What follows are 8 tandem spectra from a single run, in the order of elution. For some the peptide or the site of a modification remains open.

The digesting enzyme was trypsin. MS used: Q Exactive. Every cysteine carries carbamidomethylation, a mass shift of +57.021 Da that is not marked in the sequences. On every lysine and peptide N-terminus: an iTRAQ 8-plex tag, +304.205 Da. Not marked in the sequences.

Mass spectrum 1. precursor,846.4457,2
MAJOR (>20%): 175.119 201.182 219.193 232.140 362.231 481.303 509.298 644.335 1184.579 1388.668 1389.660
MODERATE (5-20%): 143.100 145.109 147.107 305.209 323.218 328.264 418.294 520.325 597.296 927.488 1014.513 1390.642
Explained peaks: none made
Best match: unassigned

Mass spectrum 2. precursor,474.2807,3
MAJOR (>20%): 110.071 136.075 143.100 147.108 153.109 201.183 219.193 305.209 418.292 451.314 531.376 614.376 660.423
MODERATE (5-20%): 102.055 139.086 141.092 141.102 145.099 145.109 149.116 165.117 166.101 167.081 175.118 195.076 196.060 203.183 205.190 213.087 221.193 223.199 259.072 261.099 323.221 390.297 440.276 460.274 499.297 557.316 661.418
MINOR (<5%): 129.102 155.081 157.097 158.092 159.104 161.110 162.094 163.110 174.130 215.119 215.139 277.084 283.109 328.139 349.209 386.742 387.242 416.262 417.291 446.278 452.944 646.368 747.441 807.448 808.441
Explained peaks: none made
Best match: unassigned

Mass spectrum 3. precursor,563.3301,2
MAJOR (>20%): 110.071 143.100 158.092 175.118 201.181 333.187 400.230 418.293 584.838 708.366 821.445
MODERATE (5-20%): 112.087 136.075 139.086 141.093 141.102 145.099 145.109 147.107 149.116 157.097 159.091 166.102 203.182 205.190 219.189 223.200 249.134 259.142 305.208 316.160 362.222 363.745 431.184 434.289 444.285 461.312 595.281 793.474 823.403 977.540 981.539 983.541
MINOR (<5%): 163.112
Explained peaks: none made
Best match: no confident match

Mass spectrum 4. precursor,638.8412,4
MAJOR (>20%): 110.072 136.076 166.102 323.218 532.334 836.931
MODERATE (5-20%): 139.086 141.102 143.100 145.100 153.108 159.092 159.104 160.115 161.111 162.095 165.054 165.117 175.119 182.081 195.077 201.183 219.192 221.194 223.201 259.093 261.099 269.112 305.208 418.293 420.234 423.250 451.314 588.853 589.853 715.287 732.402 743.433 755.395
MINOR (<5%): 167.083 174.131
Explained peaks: none made
Best match: unknown

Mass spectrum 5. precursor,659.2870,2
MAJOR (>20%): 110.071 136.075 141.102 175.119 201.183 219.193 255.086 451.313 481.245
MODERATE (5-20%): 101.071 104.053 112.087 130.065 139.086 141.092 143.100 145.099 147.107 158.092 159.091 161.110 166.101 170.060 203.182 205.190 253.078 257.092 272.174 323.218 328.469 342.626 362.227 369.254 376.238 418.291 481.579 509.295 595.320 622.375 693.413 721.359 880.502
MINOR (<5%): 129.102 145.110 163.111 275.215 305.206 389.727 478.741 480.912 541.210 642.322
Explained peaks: none made
Best match: none found

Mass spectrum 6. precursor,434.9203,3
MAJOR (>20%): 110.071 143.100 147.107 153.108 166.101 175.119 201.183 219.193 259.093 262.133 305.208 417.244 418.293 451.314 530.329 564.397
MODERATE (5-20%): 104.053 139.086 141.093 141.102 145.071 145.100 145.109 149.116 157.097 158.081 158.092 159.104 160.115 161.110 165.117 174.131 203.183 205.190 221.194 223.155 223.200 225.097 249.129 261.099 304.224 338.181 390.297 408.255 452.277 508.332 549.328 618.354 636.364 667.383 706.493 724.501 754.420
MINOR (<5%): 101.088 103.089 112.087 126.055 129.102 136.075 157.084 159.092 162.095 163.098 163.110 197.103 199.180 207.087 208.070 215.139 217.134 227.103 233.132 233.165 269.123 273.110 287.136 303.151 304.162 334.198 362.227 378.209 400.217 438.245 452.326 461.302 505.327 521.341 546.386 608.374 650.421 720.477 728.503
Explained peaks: {"110.071": "H immonium", "175.119": "y1", "530.329": "y4", "417.244": "y3", "549.328": "b2", "104.053": "M immonium", "618.354": "b3-H2O", "636.364": "b3", "408.255": "a1", "667.383": "y5", "754.420": "y6", "158.092": "y1-NH3", "338.181": "int(ISH)", "287.136": "y2-NH3", "304.162": "y2", "521.341": "a2", "378.209": "b4-H2O++", "334.198": "y5++", "112.087": "R-NH3 immonium", "400.217": "y3-NH3", "608.374": "a3"}
Best match: MISHILER
Probability correct: 85%
Other candidates: none of these (confidence 15%)
Protein match: non-specific serine/threonine protein kinase (STK26, A0A346B539)
Protein's organism: Ctenopharyngodon idella
Order not fixed by the main ion series: M1-I2

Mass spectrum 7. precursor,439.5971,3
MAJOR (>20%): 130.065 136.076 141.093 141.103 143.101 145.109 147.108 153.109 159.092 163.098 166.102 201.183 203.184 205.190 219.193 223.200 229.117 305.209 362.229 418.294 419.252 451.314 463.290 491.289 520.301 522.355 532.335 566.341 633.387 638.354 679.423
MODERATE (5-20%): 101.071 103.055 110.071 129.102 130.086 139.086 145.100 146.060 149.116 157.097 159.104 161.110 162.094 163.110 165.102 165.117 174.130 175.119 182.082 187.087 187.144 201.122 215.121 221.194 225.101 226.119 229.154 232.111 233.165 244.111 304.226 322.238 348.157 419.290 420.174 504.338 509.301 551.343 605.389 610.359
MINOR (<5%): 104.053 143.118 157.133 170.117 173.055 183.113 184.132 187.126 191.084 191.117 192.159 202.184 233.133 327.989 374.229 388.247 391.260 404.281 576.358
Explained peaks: none made
Best match: unassigned

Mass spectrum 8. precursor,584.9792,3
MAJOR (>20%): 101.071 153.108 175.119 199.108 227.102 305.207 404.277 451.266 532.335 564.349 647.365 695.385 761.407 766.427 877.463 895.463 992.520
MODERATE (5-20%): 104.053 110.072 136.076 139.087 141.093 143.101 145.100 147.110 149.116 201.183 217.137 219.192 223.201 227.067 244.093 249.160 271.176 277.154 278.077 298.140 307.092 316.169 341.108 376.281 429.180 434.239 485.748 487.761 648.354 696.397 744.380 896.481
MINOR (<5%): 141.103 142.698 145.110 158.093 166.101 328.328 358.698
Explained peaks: none made
Best match: none found